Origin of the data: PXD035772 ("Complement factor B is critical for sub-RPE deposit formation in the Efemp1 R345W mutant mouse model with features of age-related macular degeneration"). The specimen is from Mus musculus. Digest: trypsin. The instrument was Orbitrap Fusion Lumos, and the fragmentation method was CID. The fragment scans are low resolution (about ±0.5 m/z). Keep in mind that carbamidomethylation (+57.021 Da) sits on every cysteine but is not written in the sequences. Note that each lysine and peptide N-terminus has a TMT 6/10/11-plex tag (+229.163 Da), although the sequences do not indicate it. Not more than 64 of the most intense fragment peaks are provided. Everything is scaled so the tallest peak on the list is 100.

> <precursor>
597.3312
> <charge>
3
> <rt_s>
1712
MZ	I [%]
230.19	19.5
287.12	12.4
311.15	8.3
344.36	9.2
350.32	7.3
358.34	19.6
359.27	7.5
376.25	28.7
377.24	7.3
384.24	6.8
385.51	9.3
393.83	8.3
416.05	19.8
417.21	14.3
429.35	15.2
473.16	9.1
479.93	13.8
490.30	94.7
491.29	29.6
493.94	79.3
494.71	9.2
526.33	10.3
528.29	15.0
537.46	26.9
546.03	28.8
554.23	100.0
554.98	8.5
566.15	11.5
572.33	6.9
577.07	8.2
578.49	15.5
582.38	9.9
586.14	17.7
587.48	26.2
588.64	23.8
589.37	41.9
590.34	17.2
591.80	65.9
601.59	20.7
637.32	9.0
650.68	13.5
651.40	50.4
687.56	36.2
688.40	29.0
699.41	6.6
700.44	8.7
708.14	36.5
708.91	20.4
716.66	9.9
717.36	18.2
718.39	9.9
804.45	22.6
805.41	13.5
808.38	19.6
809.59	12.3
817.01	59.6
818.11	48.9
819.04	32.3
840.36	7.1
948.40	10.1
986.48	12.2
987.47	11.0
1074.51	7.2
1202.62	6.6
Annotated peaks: y1 at 376.25, y2 at 490.30, y3 at 589.37, y4 at 717.36, y5 at 804.45, y11^2 at 716.66, b3 at 586.14, b5^2 at 393.83, b6^2 at 429.35, b7 at 986.48, b7^2 at 493.94, b8^2 at 537.46, b9^2 at 601.59, b10^2 at 650.68, b11^2 at 708.14, y3-NH3 at 572.33, y4-NH3 at 700.44, b6-NH3 at 840.36, b8-H2O^2 at 528.29, b4^2 or y1-H2O at 358.34, y1+i at 377.24, y2+i at 491.29, y3+i at 590.34, y4+i at 718.39, y5+i at 805.41
Candidates:
  ERAEAAESQVNK (99%)
Modifications: only the fixed ones | Formula: C69[13C]8H130N20[15N]2O26 | Calculated monoisotopic mass: 1788.9736 Da | Mass error: -1.0 ppm | Cleavages seen: 9 of 11 | Species: Mus musculus | Precursor neutral mass: 1788.972 Da | Order not fixed by the main ion series: R2-A3, E4-A5